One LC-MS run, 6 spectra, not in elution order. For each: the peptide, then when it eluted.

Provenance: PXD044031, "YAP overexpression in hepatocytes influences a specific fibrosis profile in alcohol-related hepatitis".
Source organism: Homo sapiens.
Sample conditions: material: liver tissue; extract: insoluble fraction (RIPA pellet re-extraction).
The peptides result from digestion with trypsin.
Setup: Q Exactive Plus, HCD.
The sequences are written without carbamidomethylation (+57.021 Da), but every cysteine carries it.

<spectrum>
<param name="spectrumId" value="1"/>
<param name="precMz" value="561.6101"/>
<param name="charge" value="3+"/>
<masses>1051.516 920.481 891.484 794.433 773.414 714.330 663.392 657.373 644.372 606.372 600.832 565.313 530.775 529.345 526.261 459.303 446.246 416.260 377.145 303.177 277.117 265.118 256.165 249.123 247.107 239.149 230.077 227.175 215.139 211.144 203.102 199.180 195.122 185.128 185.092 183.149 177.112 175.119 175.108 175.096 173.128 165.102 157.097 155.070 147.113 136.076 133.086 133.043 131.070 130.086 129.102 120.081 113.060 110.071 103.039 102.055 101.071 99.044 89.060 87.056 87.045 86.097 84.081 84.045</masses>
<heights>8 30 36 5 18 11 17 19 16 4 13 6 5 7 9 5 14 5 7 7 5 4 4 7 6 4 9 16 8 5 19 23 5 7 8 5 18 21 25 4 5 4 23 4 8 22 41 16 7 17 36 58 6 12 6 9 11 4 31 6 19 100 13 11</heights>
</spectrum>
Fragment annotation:
| m/z | ion |
|---|---|
| 175.119 | y1 +R |
| 459.303 | y4 +GVK |
| 606.372 | y5 +F |
| 663.392 | y6 +G |
| 794.433 | y7 +M |
| 891.484 | y8 +P |
| 446.246 | y8^2+ |
| 1051.516 | y9 +C |
| 526.261 | y9^2+ |
| 714.330 | y12^2+ +NDF |
| 157.097 | b2 +VG |
| 256.165 | b3 +V |
| 129.102 | a2 |
| 377.145 | internal-NDF |
| 84.081 | imm(K-NH3) |
| 87.056 | imm(N) |
| 120.081 | imm(F) |
| 133.043 | imm(C(cam)) |
Peptide matches:
#1 VGVNDFCPMGFGVKR | 99%
Retention time: 101.7 min

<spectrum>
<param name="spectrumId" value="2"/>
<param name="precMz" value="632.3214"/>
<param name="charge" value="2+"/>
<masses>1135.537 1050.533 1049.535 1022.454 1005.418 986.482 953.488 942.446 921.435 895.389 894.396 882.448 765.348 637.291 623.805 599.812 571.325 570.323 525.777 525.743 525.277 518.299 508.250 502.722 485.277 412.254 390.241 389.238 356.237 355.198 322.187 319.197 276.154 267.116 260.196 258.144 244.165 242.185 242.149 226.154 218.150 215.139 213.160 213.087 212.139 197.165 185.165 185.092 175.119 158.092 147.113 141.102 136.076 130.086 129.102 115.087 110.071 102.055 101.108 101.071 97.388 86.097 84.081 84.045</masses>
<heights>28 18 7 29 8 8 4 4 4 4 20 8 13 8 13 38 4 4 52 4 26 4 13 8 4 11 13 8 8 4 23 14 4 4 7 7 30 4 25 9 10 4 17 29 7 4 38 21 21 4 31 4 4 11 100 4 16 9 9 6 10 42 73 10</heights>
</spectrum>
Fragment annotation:
| m/z | ion |
|---|---|
| 175.119 | y1 +R |
| 322.187 | y2 +F |
| 508.250 | y4 +GE |
| 637.291 | y5 +E |
| 765.348 | y6 +Q |
| 894.396 | y7 +E |
| 1022.454 | y8 +Q |
| 1135.537 | y9 +L |
| 242.185 | b2 +KL |
| 942.446 | b8 |
| 158.092 | y1-NH3 |
| 1005.418 | y8-NH3 |
| 502.722 | y8-H2O^2+ |
| 101.108 | a1 |
| 623.805 | precursor-NH3^2+ |
| 84.045 | imm(E-H2O) |
| 84.081 | imm(K-NH3) |
| 86.097 | imm(L/I) |
| 101.071 | imm(Q) |
| 102.055 | imm(E) |
Peptide matches:
#1 KLQEQEGEFR | 99%
Retention time: 44.0 min

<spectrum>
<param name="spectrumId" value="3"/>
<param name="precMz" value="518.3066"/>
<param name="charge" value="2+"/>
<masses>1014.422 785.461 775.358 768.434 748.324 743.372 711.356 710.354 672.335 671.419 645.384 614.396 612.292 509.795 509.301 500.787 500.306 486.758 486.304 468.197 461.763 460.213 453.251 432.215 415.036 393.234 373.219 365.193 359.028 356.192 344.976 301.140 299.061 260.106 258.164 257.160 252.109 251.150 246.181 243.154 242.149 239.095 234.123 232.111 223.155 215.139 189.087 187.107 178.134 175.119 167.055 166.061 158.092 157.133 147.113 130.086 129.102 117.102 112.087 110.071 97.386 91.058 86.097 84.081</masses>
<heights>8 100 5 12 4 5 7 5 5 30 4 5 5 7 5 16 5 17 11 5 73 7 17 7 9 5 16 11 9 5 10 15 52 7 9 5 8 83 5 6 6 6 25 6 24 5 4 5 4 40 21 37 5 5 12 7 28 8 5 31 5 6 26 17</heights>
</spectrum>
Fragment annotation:
| m/z | ion |
|---|---|
| 175.119 | y1 +R |
| 373.219 | y3 +PT |
| 486.304 | y4 +L |
| 614.396 | y5 +K |
| 671.419 | y6 +G |
| 785.461 | y7 +N |
| 393.234 | y7^2+ |
| 461.763 | y8^2+ +H |
| 251.150 | b2 +LH |
| 365.193 | b3 +N |
| 158.092 | y1-NH3 |
| 356.192 | y3-NH3 |
| 768.434 | y7-NH3 |
| 453.251 | y8-NH3^2+ |
| 645.384 | b6-H2O |
| 223.155 | a2 |
| 509.301 | precursor-H2O^2+ |
| 509.795 | precursor-NH3^2+ |
| 252.109 | internal-HN |
| 84.081 | imm(K-NH3) |
| 86.097 | imm(L/I) |
| 110.071 | imm(H) |
| 112.087 | imm(R-NH3) |
Peptide matches:
#1 LHNGKLPTR | 99%
Retention time: 32.0 min

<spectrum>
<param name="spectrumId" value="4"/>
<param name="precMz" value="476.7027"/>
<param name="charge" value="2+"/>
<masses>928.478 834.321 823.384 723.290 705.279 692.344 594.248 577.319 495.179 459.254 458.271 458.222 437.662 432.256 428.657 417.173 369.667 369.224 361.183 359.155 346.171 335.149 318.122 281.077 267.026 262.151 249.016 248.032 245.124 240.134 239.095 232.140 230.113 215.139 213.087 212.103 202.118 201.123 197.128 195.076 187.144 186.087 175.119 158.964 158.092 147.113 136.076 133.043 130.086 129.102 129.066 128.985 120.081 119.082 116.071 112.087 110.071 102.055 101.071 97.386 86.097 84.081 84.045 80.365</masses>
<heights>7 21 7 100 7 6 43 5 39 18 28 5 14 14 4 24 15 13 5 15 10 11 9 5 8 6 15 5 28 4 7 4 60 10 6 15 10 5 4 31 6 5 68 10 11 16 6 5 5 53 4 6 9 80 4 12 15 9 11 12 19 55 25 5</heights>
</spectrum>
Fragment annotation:
| m/z | ion |
|---|---|
| 175.119 | y1 +R |
| 335.149 | y2 +C |
| 495.179 | y3 +C |
| 594.248 | y4 +V |
| 723.290 | y5 +E |
| 230.113 | b2 +TQ |
| 359.155 | b3 +E |
| 458.222 | b4 +V |
| 158.092 | y1-NH3 |
| 318.122 | y2-NH3 |
| 705.279 | y5-H2O |
| 834.321 | y6-NH3 |
| 417.173 | y6-H2O^2+ |
| 212.103 | b2-H2O |
| 213.087 | b2-NH3 |
| 202.118 | a2 |
| 84.045 | imm(E-H2O) |
| 101.071 | imm(Q) |
| 102.055 | imm(E) |
| 112.087 | imm(R-NH3) |
| 133.043 | imm(C(cam)) |
Peptide matches:
#1 TQEVCCR | 99%
Retention time: 27.1 min

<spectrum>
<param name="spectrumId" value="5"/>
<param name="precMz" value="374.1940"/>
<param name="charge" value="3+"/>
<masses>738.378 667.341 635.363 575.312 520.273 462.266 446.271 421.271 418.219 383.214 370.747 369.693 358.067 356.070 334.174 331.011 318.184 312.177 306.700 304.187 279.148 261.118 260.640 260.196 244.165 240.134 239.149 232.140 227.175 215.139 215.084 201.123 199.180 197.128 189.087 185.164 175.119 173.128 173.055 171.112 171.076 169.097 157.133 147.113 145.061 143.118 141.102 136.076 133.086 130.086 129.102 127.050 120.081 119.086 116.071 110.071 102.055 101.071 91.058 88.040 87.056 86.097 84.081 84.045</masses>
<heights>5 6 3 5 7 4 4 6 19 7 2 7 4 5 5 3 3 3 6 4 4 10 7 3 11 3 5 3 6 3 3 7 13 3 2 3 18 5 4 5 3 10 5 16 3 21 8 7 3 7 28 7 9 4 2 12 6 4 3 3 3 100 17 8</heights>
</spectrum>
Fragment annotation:
| m/z | ion |
|---|---|
| 175.119 | y1 +R |
| 312.177 | y2 +H |
| 383.214 | y3 +A |
| 520.273 | y4 +H |
| 260.640 | y4^2+ |
| 667.341 | y5 +F |
| 334.174 | y5^2+ |
| 738.378 | y6 +A |
| 369.693 | y6^2+ |
| 418.219 | y7^2+ +P |
| 279.148 | y7^3+ |
| 173.055 | b2 +GD |
| 145.061 | a2 |
| 141.102 | internal-PA-CO |
| 169.097 | internal-PA |
| 86.097 | imm(L/I) |
| 88.040 | imm(D) |
| 110.071 | imm(H) |
| 120.081 | imm(F) |
Peptide matches:
#1 GDLPAFHAHR | 99%
Retention time: 49.6 min

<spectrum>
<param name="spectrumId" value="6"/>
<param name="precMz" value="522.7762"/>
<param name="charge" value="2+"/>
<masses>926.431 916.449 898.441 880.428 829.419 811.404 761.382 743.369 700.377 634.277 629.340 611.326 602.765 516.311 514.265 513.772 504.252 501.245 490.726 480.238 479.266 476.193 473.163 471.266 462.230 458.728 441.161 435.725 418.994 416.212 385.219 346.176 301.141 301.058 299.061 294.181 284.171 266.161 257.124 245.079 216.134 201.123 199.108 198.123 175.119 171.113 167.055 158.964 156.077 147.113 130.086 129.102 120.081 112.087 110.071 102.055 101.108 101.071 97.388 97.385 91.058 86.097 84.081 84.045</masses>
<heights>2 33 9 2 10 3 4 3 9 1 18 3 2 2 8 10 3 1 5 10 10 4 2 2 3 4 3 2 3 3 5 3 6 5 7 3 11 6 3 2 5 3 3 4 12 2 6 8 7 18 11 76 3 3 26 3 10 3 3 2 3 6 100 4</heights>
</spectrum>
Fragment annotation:
| m/z | ion |
|---|---|
| 147.113 | y1 +K |
| 284.171 | y2 +H |
| 385.219 | y3 +T |
| 629.340 | y5 +PF |
| 700.377 | y6 +A |
| 829.419 | y7 +E |
| 916.449 | y8 +S |
| 458.728 | y8^2+ |
| 216.134 | b2 +KS |
| 416.212 | b4 +EA |
| 761.382 | b7 +PFT |
| 898.441 | b8 +H |
| 129.102 | y1-H2O |
| 130.086 | y1-NH3 |
| 266.161 | y2-H2O |
| 611.326 | y5-H2O |
| 811.404 | y7-H2O |
| 198.123 | b2-H2O |
| 199.108 | b2-NH3 |
| 743.369 | b7-H2O |
| 880.428 | b8-H2O |
| 101.108 | a1 |
| 513.772 | precursor-H2O^2+ |
| 514.265 | precursor-NH3^2+ |
| 346.176 | internal-PFT |
| 84.045 | imm(E-H2O) |
| 84.081 | imm(K-NH3) |
| 102.055 | imm(E) |
| 110.071 | imm(H) |
| 120.081 | imm(F) |
Peptide matches:
#1 KSEAPFTHK | 99%
Retention time: 29.4 min